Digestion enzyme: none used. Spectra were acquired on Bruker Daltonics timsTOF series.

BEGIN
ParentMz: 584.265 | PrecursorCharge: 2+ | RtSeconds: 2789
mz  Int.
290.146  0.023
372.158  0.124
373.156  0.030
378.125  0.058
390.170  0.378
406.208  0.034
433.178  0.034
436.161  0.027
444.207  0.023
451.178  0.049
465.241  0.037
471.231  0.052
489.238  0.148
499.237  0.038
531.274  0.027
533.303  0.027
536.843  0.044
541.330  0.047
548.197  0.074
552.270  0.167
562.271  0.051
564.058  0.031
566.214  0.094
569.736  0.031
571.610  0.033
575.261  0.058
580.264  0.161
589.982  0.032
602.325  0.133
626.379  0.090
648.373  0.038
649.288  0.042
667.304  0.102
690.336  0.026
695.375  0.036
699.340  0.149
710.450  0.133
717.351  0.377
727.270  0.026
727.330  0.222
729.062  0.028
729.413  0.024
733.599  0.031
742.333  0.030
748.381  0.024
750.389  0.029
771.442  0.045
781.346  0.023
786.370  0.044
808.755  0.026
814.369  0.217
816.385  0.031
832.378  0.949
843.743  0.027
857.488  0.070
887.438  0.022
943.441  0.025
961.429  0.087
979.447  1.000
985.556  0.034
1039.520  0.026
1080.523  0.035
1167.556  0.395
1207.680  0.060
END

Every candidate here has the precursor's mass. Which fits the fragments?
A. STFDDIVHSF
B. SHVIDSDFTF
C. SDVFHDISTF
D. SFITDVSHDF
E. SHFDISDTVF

Candidate A. Ion types: b and y; matched: 8 for A, 3 for B, 2 for C, 4 for D and 3 for E.

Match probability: 99%
Identified fragments:
- y3, 390.170
- y4, 489.238
- y5, 602.325
- y6, 717.351
- y7, 832.378
- y8, 979.447
- b4, 451.178
- b5, 566.214
- y3-H2O, 372.158
- y4-H2O, 471.231
- y6-H2O, 699.340
- y7-H2O, 814.369
- y8-H2O, 961.429
- b5-H2O, 548.197
- parent-H2O++, 575.261
- internal FDD, 378.125
- internal DIVH, 465.241
- y3-H2O iso1, 373.156